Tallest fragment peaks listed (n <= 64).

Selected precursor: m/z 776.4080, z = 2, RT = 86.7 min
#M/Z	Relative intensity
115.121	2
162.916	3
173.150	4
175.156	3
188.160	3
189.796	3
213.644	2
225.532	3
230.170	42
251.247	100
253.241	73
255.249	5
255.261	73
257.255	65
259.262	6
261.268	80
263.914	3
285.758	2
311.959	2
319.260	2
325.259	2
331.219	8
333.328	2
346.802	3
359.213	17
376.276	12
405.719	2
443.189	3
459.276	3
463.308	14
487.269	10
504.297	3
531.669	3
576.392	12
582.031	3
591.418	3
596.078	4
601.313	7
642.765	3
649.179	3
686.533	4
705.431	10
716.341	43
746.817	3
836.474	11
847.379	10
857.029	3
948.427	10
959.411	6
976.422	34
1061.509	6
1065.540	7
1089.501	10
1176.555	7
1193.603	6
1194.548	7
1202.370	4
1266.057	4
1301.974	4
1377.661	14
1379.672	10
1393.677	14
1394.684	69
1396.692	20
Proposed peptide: [TMT6plex]-EQNDMELSK[TMT6plex] - 99%
PTMs: a TMT 6/10/11-plex tag on the N-terminus and a TMT 6/10/11-plex tag on K9 | Elemental formula: C59[13C]8H112N14[15N]2O23S | Precursor mass error: -0.1 ppm | Bond coverage: 8 of 8 | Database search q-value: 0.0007 | Protein: Major vault protein (MGAL_10B062589, A0A8B6C847) | Organism: Mytilus galloprovincialis | Observed mass: 1550.801 Da | Residues whose order the peaks leave open: none
Annotated peaks:
intact tag 230.170
a1+ 331.219
b1+ 359.213
y1+ 376.276
a2+ 459.276
y2+ 463.308
b2+ 487.269
y3+ 576.392
b3+ 601.313
y4+ 705.431
b4+ 716.341
y5+ 836.474
b5+ 847.379
a6+ 948.427
b6+ 976.422
a7+ 1061.509
y7+ 1065.540
b7+ 1089.501
y8+ 1193.603

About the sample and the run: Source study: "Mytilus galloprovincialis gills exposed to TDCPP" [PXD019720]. Species of origin: Mytilus galloprovincialis. Recorded for this sample: run type: fraction series; material: gills; mixed conditions: control, solvent control (acetone) and TDCPP 10 µg/L at 7 and 28 days; extract: high pH reversed-phase peptide fraction; fraction: fraction 1. Enzymatic digestion was performed using trypsin. The experiment used LTQ Orbitrap Elite as its mass spectrometer.